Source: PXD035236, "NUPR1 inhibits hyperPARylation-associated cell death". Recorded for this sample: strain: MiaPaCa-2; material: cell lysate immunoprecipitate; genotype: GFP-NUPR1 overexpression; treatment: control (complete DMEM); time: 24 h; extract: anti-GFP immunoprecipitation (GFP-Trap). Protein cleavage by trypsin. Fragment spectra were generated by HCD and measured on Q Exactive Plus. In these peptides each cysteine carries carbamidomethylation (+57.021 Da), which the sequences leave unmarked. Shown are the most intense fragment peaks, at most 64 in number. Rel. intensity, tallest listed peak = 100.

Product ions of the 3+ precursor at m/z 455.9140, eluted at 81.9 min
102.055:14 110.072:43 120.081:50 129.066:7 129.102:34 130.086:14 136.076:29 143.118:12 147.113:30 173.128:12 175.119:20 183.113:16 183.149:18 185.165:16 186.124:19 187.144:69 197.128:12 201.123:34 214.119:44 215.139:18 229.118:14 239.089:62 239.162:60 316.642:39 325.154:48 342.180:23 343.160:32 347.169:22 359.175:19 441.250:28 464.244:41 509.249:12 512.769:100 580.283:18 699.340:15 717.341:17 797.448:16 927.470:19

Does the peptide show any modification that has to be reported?
No, none.

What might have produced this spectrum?
EVLPPIHAYGNR
ID confidence: very high, 99%

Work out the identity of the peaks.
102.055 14 a1
110.072 43 H immonium
120.081 50 n/a
129.066 7 n/a
129.102 34 n/a
130.086 14 n/a
136.076 29 Y immonium
143.118 12 n/a
147.113 30 n/a
173.128 12 n/a
175.119 20 y1
183.113 16 n/a
183.149 18 n/a
185.165 16 n/a
186.124 19 n/a
187.144 69 n/a
197.128 12 n/a
201.123 34 a2
214.119 44 n/a
215.139 18 n/a
229.118 14 b2
239.089 62 n/a
239.162 60 n/a
316.642 39 n/a
325.154 48 n/a
342.180 23 y9^3
343.160 32 n/a
347.169 22 n/a
359.175 19 y6^2
441.250 28 n/a
464.244 41 y8^2
509.249 12 y4
512.769 100 y9^2
580.283 18 y5
699.340 15 n/a
717.341 17 y6
797.448 16 n/a
927.470 19 y8